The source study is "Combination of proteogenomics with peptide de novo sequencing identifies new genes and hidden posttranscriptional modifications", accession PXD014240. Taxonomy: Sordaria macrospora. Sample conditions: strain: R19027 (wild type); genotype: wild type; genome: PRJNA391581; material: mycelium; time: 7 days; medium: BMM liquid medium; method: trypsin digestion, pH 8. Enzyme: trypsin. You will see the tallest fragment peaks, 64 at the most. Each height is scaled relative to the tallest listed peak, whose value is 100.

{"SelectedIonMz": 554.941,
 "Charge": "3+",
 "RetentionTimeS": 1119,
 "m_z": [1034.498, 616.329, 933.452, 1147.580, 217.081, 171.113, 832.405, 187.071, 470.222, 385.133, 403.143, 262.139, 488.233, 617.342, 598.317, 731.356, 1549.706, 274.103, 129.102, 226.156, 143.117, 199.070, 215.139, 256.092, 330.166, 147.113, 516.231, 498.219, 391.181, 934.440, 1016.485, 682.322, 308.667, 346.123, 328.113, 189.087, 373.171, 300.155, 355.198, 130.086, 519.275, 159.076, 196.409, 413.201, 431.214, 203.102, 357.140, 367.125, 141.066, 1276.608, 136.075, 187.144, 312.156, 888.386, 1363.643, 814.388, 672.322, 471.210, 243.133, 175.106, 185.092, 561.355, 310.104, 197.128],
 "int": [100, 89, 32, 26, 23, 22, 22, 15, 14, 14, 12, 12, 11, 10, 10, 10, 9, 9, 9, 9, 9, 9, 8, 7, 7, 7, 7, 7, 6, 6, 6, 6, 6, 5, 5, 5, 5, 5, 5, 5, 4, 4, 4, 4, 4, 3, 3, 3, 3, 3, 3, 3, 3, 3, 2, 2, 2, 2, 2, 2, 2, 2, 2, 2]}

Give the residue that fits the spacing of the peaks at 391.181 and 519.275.
Gap: 128.094 | Match: lysine (K) | Residue mass: 128.095

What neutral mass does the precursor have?
1661.801 Da [(m/z − 1.00728) × 3].

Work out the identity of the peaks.
1034.498: y9+
616.329: y5+
933.452: y8+
1147.580: y10+
217.081: int. ES
171.113: b2+
832.405: y7+
187.071: int. GE
470.222: int. DPKE
403.143: int. GESE
262.139: y2+
488.233: a5+
598.317: y5-H2O+
731.356: y6+
1549.706: y14+
274.103: int. GES
129.102: y1-H2O+
226.156: int. PK
143.117: a2+
199.070: int. ES-H2O
215.139: int. IT
256.092: int. GES-H2O
330.166: int. SEI
147.113: y1+
516.231: b5+
498.219: b5-H2O+
391.181: y3+
1016.485: y9-H2O+
308.667: y5++
346.123: int. ESE
328.113: int. ESE-H2O
189.087: int. ES-CO
373.171: y3-H2O+
300.155: b3+
355.198: int. PKE
130.086: y1-NH3+
519.275: y4+
159.076: int. GE-CO
431.214: int. SEIT
203.102: int. TT
187.144: int. IT-CO
312.156: int. SEI-H2O
1363.643: y12+
814.388: y7-H2O+
243.133: int. EI
175.106: int. TT-CO
185.092: int. TT-H2O
197.128: int. IT-H2O

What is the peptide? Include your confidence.
* IGESEITTTDPKEDK, probability 99%

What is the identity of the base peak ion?
Assignment for m/z 1034.498: y9+, i.e. the last 9 residues (TTTDPKEDK), charge 1+.

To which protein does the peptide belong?
Uncharacterized protein (SMACR_07569, A0A8S9A337), residues 53 to 67.

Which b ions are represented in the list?
b2, b3 and b5.